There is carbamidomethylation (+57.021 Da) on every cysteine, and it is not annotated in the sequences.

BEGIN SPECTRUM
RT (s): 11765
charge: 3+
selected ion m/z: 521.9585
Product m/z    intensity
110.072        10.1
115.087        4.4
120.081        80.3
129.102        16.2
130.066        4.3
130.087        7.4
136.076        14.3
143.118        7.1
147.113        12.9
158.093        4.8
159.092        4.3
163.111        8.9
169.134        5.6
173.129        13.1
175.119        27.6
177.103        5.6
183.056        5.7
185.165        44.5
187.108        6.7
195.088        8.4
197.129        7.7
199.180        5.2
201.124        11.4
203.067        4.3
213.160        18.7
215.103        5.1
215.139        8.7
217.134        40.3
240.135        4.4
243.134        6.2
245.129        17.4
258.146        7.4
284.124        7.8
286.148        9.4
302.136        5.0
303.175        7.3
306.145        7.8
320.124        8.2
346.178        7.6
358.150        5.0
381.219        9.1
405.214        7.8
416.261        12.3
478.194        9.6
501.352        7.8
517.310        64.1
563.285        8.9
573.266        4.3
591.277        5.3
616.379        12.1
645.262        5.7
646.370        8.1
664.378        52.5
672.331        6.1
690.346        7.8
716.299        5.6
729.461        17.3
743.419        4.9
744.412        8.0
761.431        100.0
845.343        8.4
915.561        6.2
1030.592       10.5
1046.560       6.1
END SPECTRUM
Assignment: IVTGFN(deam)GIPFTIQR
Conf.: high, 99%
Modified residues: deamidation on N6
Theoretical neutral mass: 1562.8457 Da
Mass error: +5.1 ppm
Explained intensity: 69%
Bonds covered: 9 of 13
Organism: Homo sapiens
Residues whose order the peaks leave open: I1-V2, T3-F5, N6-G7
Interpreted peaks:
- 120.081: Imm-F
- 158.093: y1-NH3
- 173.129: int(VT-CO)
- 175.119: y1
- 185.165: a2
- 197.129: int(TI-H2O)
- 201.124: int(VT)
- 213.160: b2
- 215.139: int(TI)
- 217.134: int(PF-CO)
- 240.135: int(VTG-H2O)
- 245.129: int(PF)
- 258.146: int(VTG)
- 286.148: y2-NH3
- 303.175: y2
- 306.145: int(TGF)
- 320.124: int(GFN(deam))
- 346.178: int(PFT)
- 381.219: y6^2+
- 405.214: int(VTGF)
- 416.261: y3
- 517.310: y4
- 646.370: y5-H2O
- 664.378: y5
- 672.331: b7-H2O
- 690.346: b7
- 743.419: y6-H2O
- 761.431: y6
- 1046.560: y9

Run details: The sample originates from Homo sapiens. Conditions of this sample: material: cell line; strain: COV318. Digested with trypsin. Ions fragmented via HCD.